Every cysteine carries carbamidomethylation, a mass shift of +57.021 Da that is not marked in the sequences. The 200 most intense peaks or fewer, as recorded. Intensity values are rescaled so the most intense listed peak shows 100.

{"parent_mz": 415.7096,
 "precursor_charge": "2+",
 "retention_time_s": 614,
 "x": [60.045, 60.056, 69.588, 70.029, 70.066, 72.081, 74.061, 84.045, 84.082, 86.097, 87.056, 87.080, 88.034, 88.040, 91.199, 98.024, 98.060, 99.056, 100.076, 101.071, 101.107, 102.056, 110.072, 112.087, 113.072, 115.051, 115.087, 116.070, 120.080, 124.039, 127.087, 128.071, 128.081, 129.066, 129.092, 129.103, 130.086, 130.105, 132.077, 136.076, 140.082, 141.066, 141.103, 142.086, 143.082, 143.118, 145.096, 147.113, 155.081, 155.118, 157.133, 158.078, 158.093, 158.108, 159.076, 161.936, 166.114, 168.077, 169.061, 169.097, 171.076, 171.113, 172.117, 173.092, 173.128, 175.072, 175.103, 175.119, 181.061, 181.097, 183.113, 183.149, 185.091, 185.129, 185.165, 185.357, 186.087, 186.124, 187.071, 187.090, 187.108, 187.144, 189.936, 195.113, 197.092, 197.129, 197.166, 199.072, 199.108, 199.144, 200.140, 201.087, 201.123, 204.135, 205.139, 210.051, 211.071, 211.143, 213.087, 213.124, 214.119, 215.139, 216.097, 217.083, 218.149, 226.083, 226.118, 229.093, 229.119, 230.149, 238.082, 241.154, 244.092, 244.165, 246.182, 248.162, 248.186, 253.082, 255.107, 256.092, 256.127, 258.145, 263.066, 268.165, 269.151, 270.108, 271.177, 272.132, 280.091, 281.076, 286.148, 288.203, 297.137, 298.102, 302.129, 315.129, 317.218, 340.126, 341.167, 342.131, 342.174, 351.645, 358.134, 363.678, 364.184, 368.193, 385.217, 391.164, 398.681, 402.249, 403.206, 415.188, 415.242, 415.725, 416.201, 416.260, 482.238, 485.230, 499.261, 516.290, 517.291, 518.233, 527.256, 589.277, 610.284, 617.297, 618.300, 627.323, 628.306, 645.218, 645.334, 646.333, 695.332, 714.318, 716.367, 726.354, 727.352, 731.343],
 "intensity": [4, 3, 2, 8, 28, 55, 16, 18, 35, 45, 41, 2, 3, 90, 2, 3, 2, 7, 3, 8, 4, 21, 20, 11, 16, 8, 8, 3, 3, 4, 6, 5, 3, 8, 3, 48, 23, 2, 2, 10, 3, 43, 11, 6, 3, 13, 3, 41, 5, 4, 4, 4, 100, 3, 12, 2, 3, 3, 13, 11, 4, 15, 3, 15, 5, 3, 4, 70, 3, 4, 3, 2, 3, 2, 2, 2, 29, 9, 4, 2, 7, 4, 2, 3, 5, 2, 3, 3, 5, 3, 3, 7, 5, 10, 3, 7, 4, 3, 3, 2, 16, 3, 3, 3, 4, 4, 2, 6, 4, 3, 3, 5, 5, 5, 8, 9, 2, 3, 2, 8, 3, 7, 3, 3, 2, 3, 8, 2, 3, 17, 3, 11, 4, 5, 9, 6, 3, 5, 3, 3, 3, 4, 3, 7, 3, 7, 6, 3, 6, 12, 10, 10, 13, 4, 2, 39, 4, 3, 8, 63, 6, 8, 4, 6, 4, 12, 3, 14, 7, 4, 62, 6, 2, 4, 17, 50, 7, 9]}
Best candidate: NAENNLR (confidence 0.99)
Monoisotopic mass: 829.4042 Da
Share of listed intensity explained: 33%
Bonds covered: 6 of 6
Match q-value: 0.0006
Protein: Spectrin beta chain (unc-70, E0AHA7)
Organism: Caenorhabditis elegans
Peak assignments: 84.045 = immonium E-H2O | 86.097 = immonium L/I | 87.056 = a1 | 102.056 = immonium E | 112.087 = immonium R-NH3 | 158.093 = a2 | 168.077 = b2-H2O | 169.061 = b2-NH3 | 175.119 = y1 | 186.087 = b2 | 187.090 = b2 iso1 | 271.177 = y2-NH3 | 288.203 = y2 | 298.102 = b3-NH3 | 315.129 = b3 | 340.126 = int ENN-H2O | 358.134 = int ENN | 385.217 = y3-NH3 | 402.249 = y3 | 499.261 = y4-NH3 | 516.290 = y4 | 517.291 = y4 iso1 | 627.323 = y5-H2O | 628.306 = y5-NH3 | 645.334 = y5 | 646.333 = y5 iso1 | 716.367 = y6

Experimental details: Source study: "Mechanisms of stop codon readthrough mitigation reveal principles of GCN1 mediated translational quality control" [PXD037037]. Organisms in this study: Caenorhabditis elegans and Homo sapiens. Enzymatic digestion was performed using trypsin. Instrument used: Q Exactive HF. Fragmentation used: HCD.